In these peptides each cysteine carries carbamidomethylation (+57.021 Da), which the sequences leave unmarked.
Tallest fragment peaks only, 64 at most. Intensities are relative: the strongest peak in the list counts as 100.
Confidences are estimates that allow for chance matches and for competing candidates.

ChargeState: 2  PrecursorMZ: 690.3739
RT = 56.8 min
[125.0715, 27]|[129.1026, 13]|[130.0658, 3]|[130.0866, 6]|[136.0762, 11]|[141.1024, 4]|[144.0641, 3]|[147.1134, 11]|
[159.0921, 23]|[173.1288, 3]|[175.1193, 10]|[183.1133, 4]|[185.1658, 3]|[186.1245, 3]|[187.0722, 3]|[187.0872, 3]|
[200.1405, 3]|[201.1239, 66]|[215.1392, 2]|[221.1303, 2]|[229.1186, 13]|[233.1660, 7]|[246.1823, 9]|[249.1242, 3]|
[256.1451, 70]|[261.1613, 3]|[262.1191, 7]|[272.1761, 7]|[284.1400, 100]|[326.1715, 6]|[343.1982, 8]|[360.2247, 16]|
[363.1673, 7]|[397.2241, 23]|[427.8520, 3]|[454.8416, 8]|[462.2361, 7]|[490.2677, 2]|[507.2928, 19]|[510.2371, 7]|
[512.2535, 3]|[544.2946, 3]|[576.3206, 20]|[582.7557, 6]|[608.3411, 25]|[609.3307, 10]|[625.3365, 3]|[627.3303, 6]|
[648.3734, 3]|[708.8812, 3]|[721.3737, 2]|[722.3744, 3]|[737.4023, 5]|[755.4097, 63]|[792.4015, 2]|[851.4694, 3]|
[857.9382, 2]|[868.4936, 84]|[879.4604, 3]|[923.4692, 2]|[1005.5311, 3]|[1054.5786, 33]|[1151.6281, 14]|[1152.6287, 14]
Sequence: N[+0.9840]LPWLFTFNVK (98%)
Elemental formula: C69H98N14O16 | Monoisotopic mass: 1378.7285 Da | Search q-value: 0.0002 | Protein: Band 4.1-like protein 2 (EPB41L2, O43491) | Neutral mass: 1378.733 Da
Labelled peaks: 129.1026 -> y1-H2O | 130.0866 -> y1-NH3 | 147.1134 -> y1 | 159.0921 -> imm W | 201.1239 -> a2 | 221.1303 -> int FT-CO | 229.1186 -> b2 | 233.1660 -> int LF-CO | 246.1823 -> y2 | 249.1242 -> int FT | 256.1451 -> int PW-CO | 261.1613 -> int LF | 262.1191 -> int FN | 284.1400 -> int PW | 326.1715 -> b3 | 343.1982 -> y3-NH3 | 360.2247 -> y3 | 363.1673 -> int TFN | 397.2241 -> int LPW | 462.2361 -> int TFNV | 490.2677 -> y4-NH3 | 507.2928 -> y4 | 510.2371 -> int FTFN | 512.2535 -> b4 | 544.2946 -> int PWLF | 576.3206 -> y9++ | 608.3411 -> y5 | 625.3365 -> b5 | 737.4023 -> y6-H2O | 755.4097 -> y6 | 851.4694 -> y7-NH3 | 868.4936 -> y7 | 1054.5786 -> y8 | 1151.6281 -> y9 | 1152.6287 -> y9 isotope

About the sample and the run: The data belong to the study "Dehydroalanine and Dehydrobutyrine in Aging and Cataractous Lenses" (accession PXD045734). The analysed material came from Homo sapiens. Sample details: material: lens fiber cells; extract: urea-insoluble fraction; lens region: outer nucleus. The proteins underwent trypsin digestion. For these measurements the instrument was Q Exactive and fragmentation was done by HCD.